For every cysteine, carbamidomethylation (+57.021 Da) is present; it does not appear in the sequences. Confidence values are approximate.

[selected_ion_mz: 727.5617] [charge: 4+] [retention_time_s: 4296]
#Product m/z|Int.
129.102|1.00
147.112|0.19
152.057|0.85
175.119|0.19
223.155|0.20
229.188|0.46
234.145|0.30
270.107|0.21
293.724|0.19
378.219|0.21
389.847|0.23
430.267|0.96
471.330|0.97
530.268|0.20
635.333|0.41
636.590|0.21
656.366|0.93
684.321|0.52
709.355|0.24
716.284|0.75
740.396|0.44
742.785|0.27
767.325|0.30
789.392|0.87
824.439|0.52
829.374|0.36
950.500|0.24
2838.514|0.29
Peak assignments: 129.102 = y1-H2O | 147.112 = y1 | 234.145 = y2 | 430.267 = y4 | 656.366 = y6 | 684.321 = y12-H3PO4^2 | 716.284 = b6 | 789.392 = y14-H3PO4^2 | 829.374 = b7
Best hit: NKQDDDLNCEPLS(+79.97)PHNIT(+79.97)PEPVSK, probability 0.90
Mods: phosphorylation on S13 and phosphorylation on T18
Formula: C115H185N33O49P2S
Calculated monoisotopic mass: 2906.2195 Da
Mass error: -0.6 ppm
Explained intensity: 47%
Bond coverage: 6 of 23
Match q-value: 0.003
Protein match: Activating transcription factor 7-interacting protein 1 (ATF7IP, Q6VMQ6)
Residues: 101-124
Protein's organism: Homo sapiens
Measured neutral mass: 2906.218 Da
Stretches of unproven order: N1-D6, N8-T18, P19-E20, P21-V22

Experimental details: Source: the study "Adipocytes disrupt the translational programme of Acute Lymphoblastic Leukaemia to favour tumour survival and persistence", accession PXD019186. This sample is of Homo sapiens origin. Cleavage enzyme: trypsin. For these measurements the instrument was Q Exactive.